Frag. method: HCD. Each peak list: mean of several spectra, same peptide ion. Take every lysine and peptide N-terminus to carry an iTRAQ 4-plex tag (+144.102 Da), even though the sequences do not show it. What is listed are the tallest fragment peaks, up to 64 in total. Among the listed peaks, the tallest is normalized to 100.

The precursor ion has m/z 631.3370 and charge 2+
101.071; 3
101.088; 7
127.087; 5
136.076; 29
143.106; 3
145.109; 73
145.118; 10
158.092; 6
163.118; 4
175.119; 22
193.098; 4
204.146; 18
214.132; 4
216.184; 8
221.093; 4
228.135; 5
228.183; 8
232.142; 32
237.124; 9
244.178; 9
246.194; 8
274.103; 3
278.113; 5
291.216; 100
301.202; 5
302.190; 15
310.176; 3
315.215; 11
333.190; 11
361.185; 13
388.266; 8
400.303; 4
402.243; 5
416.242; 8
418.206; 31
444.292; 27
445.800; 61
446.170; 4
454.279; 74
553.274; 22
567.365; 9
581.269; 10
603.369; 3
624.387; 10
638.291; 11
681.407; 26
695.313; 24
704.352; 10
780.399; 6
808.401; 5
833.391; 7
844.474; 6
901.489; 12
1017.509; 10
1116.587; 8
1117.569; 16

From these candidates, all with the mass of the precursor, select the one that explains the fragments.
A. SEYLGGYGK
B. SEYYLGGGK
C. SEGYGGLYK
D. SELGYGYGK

C, which is SEGYGGLYK. Matched b and y fragment ions: 4 for A, 4 for B, 14 for C and 4 for D.

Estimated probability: 0.99
Annotation: 136.076 (imm. Y), 145.109 (cleaved tag), 193.098 (int. GY-CO), 204.146 (a1), 221.093 (int. GY), 228.135 (int. GGL), 232.142 (b1), 278.113 (int. GYG), 291.216 (y1), 333.190 (a2), 361.185 (b2), 418.206 (b3), 454.279 (y2), 553.274 (a4), 567.365 (y3), 581.269 (b4), 624.387 (y4), 638.291 (b5), 681.407 (y5), 695.313 (b6), 780.399 (a7), 808.401 (b7), 844.474 (y6), 901.489 (y7)